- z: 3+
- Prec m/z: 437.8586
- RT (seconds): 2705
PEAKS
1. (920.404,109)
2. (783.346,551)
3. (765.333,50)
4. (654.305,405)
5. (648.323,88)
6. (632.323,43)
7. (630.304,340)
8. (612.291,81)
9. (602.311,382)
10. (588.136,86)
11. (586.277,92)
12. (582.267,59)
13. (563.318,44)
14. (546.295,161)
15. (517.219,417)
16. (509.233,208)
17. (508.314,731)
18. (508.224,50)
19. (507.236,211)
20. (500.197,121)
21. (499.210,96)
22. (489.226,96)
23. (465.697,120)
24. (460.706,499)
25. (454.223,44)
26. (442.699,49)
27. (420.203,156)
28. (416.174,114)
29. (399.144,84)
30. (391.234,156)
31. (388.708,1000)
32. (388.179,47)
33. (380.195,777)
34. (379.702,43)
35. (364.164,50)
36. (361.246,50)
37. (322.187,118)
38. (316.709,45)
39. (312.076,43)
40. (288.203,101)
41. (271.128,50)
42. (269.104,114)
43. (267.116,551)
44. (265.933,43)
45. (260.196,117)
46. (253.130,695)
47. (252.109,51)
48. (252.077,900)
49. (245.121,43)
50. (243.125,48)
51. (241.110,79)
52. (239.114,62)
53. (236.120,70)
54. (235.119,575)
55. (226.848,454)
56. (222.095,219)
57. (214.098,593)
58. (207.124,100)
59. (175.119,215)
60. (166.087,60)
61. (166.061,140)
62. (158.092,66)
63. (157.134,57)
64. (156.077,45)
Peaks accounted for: 175.119 y1 | 420.203 y4 | 507.236 y5 | 654.305 y6 | 783.346 y7 | 920.404 y8 | 460.706 y8(2+) | 509.233 y9(2+) | 158.092 y1-NH3 | 489.226 y5-H2O | 765.333 y7-H2O | 267.116 a2 | 364.164 int. PHE
Call: MYPHEFSGGMR - 0.99
Calculated mass: 1310.5536 Da; Precursor error: +0.3 ppm; Bond coverage: 7 of 10; Species: Escherichia coli

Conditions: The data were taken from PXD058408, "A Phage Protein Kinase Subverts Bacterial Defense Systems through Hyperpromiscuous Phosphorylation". This sample is of Escherichia coli origin. Conditions of this sample: material: cells. Peptides were produced with trypsin as the protease. Acquired with HCD fragmentation.